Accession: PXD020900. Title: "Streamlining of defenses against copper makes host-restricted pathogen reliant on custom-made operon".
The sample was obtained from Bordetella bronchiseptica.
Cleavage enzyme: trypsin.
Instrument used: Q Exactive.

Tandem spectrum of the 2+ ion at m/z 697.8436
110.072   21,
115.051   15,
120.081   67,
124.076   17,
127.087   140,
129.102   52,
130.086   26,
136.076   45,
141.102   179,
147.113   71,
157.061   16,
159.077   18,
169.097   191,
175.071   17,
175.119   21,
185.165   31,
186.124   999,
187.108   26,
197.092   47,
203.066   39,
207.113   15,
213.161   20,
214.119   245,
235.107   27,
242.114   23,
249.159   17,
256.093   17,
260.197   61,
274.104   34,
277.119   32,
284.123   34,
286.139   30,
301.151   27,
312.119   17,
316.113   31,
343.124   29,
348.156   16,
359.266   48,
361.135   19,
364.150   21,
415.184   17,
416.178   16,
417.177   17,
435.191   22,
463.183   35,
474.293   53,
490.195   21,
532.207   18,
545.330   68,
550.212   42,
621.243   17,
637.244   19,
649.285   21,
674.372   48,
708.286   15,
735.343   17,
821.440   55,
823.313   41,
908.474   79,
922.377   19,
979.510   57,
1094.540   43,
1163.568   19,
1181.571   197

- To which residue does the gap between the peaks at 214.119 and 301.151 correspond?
  That is a gap of 87.032, so it matches serine (S) (residue mass 87.032).

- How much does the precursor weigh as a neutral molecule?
  The neutral mass is 1393.673 Da, from (m/z − 1.00728) × 2.

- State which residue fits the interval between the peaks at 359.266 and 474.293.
  The difference is 115.027, which corresponds to aspartate (D), residue mass 115.027.

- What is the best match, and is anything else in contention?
  NVSDASFEADVLK
Probability correct: 0.99

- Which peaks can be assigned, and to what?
  * 120.081 = F immonium
* 129.102 = y_1-H2O+
* 130.086 = y_1-NH3+
* 147.113 = y_1+
* 159.077 = AS internal
* 169.097 = VS-H2O internal
* 175.071 = SD-CO internal
* 185.165 = VL-CO internal
* 186.124 = a_2+
* 187.108 = VS internal
* 197.092 = b_2-NH3+
* 203.066 = SD internal
* 207.113 = SF-CO internal
* 213.161 = VL internal
* 214.119 = b_2+
* 235.107 = SF internal
* 256.093 = SDA-H2O internal
* 260.197 = y_2+
* 274.104 = SDA internal
* 277.119 = FE internal
* 284.123 = b_3-NH3+
* 286.139 = ADV internal
* 301.151 = b_3+
* 316.113 = EAD internal
* 348.156 = FEA internal
* 359.266 = y_3+
* 361.135 = SDAS internal
* 364.150 = SFE internal
* 415.184 = EADV internal
* 416.178 = b_4+
* 435.191 = ASFE internal
* 463.183 = FEAD internal
* 474.293 = y_4+
* 545.330 = y_5+
* 674.372 = y_6+
* 821.440 = y_7+
* 908.474 = y_8+
* 979.510 = y_9+
* 1094.540 = y_10+
* 1163.568 = y_11-H2O+
* 1181.571 = y_11+

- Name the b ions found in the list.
  b2, b3 and b4.

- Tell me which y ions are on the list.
  y1, y2, y3, y4, y5, y6, y7, y8, y9, y10 and y11.

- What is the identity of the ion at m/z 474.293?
  m/z: 474.293 | Ion: y_4+ | Description: the last 4 residues (DVLK), charge 1+

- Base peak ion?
  That peak, m/z 186.124, is a_2+: the first 2 residues (NV), charge 1+, minus CO.